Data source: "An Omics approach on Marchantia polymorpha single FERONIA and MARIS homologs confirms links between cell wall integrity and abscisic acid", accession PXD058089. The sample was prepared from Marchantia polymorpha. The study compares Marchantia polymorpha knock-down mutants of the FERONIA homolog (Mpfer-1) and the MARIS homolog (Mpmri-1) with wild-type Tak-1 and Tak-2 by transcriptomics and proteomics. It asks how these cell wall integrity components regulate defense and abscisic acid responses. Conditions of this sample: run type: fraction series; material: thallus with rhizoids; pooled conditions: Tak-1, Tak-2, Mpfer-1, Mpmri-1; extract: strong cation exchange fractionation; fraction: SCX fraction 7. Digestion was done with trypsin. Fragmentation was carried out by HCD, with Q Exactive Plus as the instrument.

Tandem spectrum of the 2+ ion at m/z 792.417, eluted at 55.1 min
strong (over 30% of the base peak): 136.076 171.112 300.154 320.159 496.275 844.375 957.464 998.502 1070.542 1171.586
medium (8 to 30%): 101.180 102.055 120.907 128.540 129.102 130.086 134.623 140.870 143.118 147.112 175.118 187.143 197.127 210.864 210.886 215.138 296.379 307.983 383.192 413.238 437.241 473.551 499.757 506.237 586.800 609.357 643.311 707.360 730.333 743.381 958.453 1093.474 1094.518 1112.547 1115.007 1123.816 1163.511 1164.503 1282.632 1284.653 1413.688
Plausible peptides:
  VAEITILNSHTEEK (firm, 99%)
Chemical formula: C68H114N18O25; Monoisotopic mass: 1582.8203 Da; Share of listed intensity explained: 59%; Bonds covered: 8 of 13; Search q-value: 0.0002; Order taken from the database: V1-A2, S9-E13
Explained peaks: 147.112 (y1) | 730.333 (y6) | 844.375 (y7) | 957.464 (y8) | 1070.542 (y9) | 1171.586 (y10) | 707.360 (y12²⁺) | 171.112 (b2) | 300.154 (b3) | 413.238 (b4) | 129.102 (y1-H2O) | 130.086 (y1-NH3) | 496.275 (b5-H2O) | 609.357 (b6-H2O) | 143.118 (a2) | 187.143 (internal IT-CO) | 197.127 (internal IT-H2O) | 215.138 (internal IT) | 102.055 (imm E)